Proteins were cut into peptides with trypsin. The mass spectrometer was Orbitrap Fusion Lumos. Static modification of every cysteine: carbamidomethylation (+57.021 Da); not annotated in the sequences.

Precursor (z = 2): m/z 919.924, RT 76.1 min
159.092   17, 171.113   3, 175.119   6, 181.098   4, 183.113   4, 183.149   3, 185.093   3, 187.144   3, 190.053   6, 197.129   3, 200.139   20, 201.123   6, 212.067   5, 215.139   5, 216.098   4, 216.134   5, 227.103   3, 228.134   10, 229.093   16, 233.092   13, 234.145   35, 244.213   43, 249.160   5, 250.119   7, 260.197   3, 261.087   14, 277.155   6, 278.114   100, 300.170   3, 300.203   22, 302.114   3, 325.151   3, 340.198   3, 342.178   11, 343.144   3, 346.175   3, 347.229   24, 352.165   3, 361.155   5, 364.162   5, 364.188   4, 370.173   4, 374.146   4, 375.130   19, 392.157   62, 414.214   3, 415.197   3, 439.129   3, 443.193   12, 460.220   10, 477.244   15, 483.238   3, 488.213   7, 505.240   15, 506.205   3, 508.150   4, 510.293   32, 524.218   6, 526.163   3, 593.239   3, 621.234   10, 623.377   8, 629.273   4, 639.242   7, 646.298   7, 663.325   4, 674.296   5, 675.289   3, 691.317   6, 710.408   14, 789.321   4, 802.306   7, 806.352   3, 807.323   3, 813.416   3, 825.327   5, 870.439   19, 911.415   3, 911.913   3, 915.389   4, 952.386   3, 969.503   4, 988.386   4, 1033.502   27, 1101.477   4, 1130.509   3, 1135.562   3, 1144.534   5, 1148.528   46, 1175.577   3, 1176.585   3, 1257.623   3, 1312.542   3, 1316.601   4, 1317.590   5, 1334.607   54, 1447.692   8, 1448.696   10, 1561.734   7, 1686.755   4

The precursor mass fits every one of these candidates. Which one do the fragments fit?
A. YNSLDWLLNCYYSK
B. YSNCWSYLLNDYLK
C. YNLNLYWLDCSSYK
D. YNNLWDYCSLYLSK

D: YNNLWDYCSLYLSK. The matched b and y ions number 3 for A, 1 for B, 4 for C and 16 for D.

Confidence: 99%
Peaks accounted for:
m/z 278.114: b2
m/z 392.157: b3
m/z 1334.607: y10
m/z 1148.528: y9
m/z 234.145: y2
m/z 510.293: y4
m/z 1033.502: y8
m/z 347.229: y3
m/z 200.139: int. NL-CO
m/z 375.130: b3-NH3
m/z 870.439: y7
m/z 159.092: imm(W)
m/z 229.093: int. NN
m/z 477.244: a4
m/z 505.240: b4
m/z 710.408: y6
m/z 261.087: b2-NH3
m/z 342.178: int. NNL
m/z 228.134: int. NL
m/z 1448.696: y11 13C
m/z 1447.692: y11
m/z 623.377: y5
m/z 488.213: b4-NH3
m/z 1561.734: y12
m/z 250.119: a2
m/z 691.317: b5
m/z 201.123: int. SL
m/z 277.155: int. LY
m/z 524.218: int. YCSL
m/z 361.155: int. CSL
m/z 1317.590: y10-NH3
m/z 364.162: a3
m/z 249.160: int. LY-CO
m/z 216.134: y2-H2O
m/z 674.296: b5-NH3
m/z 364.188: int. SLY
m/z 663.325: a5
m/z 374.146: b3-H2O
m/z 183.113: int. SL-H2O
m/z 789.321: b6-NH3
m/z 1316.601: y10-H2O
m/z 302.114: int. WD
m/z 911.913: parent-NH3^2 13C
m/z 439.129: int. DYC
m/z 414.214: int. NLW
m/z 300.170: int. LW
m/z 1312.542: b10-NH3
m/z 346.175: int. SLY-H2O
m/z 343.144: int. CSL-H2O
m/z 911.415: parent-NH3^2
m/z 806.352: b6
m/z 526.163: int. DYCS
m/z 952.386: b7-NH3
m/z 1130.509: y9-H2O
m/z 415.197: int. LWD